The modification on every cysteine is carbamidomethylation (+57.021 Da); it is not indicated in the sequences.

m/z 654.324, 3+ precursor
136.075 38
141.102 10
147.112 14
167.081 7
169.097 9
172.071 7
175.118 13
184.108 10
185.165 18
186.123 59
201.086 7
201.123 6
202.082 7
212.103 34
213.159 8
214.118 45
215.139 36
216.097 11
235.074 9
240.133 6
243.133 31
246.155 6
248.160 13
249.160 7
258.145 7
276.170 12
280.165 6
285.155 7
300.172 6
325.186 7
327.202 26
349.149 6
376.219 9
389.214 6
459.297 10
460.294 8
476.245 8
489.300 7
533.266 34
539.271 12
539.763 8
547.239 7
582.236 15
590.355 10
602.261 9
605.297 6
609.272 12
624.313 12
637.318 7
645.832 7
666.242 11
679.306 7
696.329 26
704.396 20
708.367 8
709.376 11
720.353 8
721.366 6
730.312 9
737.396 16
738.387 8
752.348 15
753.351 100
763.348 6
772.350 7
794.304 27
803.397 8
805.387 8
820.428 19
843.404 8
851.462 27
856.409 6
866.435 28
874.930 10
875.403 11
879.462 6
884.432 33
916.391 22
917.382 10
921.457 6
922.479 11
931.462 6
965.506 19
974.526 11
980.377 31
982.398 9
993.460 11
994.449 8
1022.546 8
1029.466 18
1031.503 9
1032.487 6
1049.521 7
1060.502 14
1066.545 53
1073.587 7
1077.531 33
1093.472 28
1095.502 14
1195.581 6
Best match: FKGQYLM[+15.9949]PNIGYGSNQK (99%)
Modifications: oxidation on M7; Formula: C88H133N23O26S; Theoretical neutral mass: 1959.9513 Da; Bonds covered: 12 of 16; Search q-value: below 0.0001; Protein: 60S ribosomal protein L32 (100115795, K7J204); Position in protein: 48-64; Order taken from the database: G3-Y5, P8-N9, N15-Q16
Annotation: y7 (753.351) | Y immonium (136.075) | y5 (533.266) | b7 (884.432) | y10 (1077.531) | y8 (866.435) | y6 (696.329) | b7-CH4SO (820.428) | b6 (737.396) | y10-NH3 (1060.502) | y1 (147.112) | y10^2 (539.271) | b2 (276.170) | b5 (624.313) | y15^2 (843.404) | y4 (476.245) | internal PNI (325.186) | internal NIG (285.155) | y2-NH3 (258.145) | y6-NH3 (679.306) | internal GQY (349.149) | y3 (389.214) | y16^3 (605.297)

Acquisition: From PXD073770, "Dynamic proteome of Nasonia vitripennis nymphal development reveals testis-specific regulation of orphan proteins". organism=Nasonia vitripennis. The enzyme used for digestion was trypsin. MS/MS acquired on Q Exactive HF.